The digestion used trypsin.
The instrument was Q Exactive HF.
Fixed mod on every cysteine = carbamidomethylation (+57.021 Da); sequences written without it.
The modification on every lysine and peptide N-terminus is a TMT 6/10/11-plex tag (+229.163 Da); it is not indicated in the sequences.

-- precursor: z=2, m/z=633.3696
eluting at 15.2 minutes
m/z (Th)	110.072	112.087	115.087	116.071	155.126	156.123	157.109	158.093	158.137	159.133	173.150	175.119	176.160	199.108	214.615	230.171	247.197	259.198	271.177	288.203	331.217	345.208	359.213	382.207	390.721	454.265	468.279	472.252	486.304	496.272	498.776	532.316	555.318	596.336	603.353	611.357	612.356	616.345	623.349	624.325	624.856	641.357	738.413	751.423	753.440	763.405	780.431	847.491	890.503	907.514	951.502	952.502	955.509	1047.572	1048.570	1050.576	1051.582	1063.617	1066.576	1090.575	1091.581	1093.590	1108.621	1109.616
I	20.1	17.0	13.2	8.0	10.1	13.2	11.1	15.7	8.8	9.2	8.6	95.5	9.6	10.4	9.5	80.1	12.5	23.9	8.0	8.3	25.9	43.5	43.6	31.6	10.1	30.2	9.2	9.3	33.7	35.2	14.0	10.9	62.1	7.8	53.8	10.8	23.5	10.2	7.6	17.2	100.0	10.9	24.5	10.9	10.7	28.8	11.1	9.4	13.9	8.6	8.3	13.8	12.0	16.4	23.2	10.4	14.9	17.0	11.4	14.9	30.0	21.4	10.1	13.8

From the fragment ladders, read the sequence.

A neutral mass of 1264.725 Da follows from the precursor at m/z 633.3696 with charge 2+.

y series, C-terminal residue first, counted from water plus a proton (19.018):
y1 175.119: +156.101 = R
y2 288.203: +113.084 = L/I
y4 486.304: +198.101 = maybe P + T; order not shown
y ion 907.514: +421.210 = an unassigned stretch
The gap from the last y ion to the whole peptide (MH+) is 358.22, which corresponds to E with the terminal +229.16

b ions in order from the N-terminus, measured from a proton (1.007):
b1 359.213: +358.206 = E with the terminal +229.16
b2 496.272: +137.059 = H
b3 624.325: +128.053 = Q
b4 780.431: +156.106 = R

Combined: EHQR[gap 198.101]LR. These steps give only the mass of each gap. Leu and Ile weigh the same, so both are written L.

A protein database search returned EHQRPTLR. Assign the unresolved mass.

PT weighs 198.100, for the gap of 198.101.
Its calculated mass is 1264.720 Da, and the precursor gives 1264.725.

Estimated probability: 0.99
Assigned peaks: 110.072 = imm. H, 112.087 = imm. R-NH3, 157.109 = y1-H2O, 158.093 = y1-NH3, 175.119 = y1, 199.108 = internal PT, 230.171 = intact tag, 271.177 = y2-NH3, 288.203 = y2, 331.217 = a1, 359.213 = b1, 382.207 = b4-NH3^2, 390.721 = b4^2, 454.265 = y7^2, 468.279 = a2, 486.304 = y4, 496.272 = b2, 596.336 = a3, 624.325 = b3, 624.856 = p-NH3^2, 753.440 = y6-NH3, 763.405 = b4-NH3, 780.431 = b4, 890.503 = y7-NH3, 907.514 = y7